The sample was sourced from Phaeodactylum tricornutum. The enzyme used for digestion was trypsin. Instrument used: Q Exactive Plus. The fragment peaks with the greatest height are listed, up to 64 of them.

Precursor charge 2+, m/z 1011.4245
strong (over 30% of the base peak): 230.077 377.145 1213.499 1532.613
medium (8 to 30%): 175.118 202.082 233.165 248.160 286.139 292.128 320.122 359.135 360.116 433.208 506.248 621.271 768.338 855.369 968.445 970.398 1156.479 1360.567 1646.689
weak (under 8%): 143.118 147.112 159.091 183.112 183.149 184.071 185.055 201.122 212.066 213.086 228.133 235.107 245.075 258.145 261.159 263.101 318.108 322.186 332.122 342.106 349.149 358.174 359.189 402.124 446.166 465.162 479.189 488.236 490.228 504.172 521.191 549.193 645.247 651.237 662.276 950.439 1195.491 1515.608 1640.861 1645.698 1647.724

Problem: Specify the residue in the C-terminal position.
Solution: K = lysine.

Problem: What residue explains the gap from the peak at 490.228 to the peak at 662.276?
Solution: A residue mass of 172.048, that of aspartate (D) with carbamidomethylation, matches the observed gap of 172.048.

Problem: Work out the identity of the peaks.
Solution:
147.112	y1
248.160	y2
506.248	y4
621.271	y5
768.338	y6
855.369	y7
970.398	y8
1156.479	y9
1213.499	y10
1360.567	y11
1532.613	y12
1645.698	y13
230.077	b2
377.145	b3
490.228	b4
662.276	b5
359.189	y3-H2O
488.236	y4-H2O
1195.491	y10-H2O
212.066	b2-H2O
359.135	b3-H2O
360.116	b3-NH3
645.247	b5-NH3
202.082	a2
349.149	a3
233.165	FI-CO internal
235.107	SF internal
245.075	DE internal
258.145	ID[+57.0215]-CO internal
261.159	FI internal
263.101	DF internal
286.139	ID[+57.0215] internal
292.128	D[+57.0215]F-CO internal
320.122	D[+57.0215]F internal
433.208	FID[+57.0215] internal
446.166	GWDS internal
465.162	DSFD internal
159.091	W immonium
1646.689	y13 isotope

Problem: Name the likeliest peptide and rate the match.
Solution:
1. NDFID[+57.0215]FGWDSFDEETK [fairly confident]

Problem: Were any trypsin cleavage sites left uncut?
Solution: It has none.